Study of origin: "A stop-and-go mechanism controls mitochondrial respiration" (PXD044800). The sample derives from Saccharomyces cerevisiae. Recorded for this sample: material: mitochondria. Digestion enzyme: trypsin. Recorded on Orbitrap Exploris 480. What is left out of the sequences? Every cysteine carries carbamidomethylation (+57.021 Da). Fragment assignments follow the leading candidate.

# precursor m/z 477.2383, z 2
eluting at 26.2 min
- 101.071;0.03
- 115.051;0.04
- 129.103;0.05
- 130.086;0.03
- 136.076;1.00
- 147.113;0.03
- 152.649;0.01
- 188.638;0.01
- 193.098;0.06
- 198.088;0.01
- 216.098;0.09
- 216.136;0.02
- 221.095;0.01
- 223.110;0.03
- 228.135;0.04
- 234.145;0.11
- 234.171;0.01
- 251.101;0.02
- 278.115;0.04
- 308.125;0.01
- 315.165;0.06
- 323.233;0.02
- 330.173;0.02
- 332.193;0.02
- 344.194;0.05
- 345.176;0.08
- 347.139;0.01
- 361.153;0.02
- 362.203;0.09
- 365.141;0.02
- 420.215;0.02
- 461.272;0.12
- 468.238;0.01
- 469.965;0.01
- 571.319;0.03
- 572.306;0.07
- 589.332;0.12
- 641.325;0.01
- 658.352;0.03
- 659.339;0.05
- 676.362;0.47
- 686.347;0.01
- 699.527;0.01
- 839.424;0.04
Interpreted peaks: 147.113: y1; 234.145: y2; 362.203: y3; 461.272: y4; 589.332: y5; 676.362: y6; 839.424: y7; 420.215: y7++; 115.051: b2; 278.115: b3; 365.141: b4; 129.103: y1-H2O; 130.086: y1-NH3; 216.136: y2-H2O; 344.194: y3-H2O; 345.176: y3-NH3; 571.319: y5-H2O; 572.306: y5-NH3; 658.352: y6-H2O; 659.339: y6-NH3; 330.173: y6-NH3++; 347.139: b4-H2O; 468.238: prec-H2O++; 198.088: internal SQ-H2O; 216.098: internal SQ; 223.110: internal YS-CO; 228.135: internal QV; 251.101: internal YS; 308.125: internal GYS; 315.165: internal SQV; 101.071: imm(Q); 136.076: imm(Y)
Call: GGYSQVQSK, probability 99%
Chemical formula: C40H64N12O15; Mass error: +0.7 ppm; Intensity explained: 93%; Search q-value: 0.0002; Termini: one end was not made by the enzyme; Residues the ladder does not order: none